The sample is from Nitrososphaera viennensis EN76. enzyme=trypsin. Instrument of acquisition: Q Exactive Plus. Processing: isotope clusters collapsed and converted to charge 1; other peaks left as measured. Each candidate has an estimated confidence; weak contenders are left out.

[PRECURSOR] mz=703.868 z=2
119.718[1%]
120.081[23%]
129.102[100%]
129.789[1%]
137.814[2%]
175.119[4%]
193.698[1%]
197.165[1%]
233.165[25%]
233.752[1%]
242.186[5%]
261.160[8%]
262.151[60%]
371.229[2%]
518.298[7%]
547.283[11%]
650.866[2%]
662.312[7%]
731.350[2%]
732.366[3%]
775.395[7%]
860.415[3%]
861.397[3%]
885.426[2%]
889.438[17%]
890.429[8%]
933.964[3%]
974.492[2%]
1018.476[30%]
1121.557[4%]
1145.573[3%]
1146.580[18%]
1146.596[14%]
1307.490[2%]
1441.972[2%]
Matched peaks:
* 262.151 = y2
* 1018.476 = y9
* 233.165 = a2
* 120.081 = imm F
* 1146.580 = y10
* 889.438 = y8
* 547.283 = y5
* 261.160 = b2
* 775.395 = y7
* 662.312 = y6
* 518.298 = b4
* 242.186 = LK internal
* 175.119 = y1
* 371.229 = LKE internal
Best candidate: FLKENLDAVDSR
Estimated probability: 99%
Alternative assignments: none close
Matched intensity: 58%
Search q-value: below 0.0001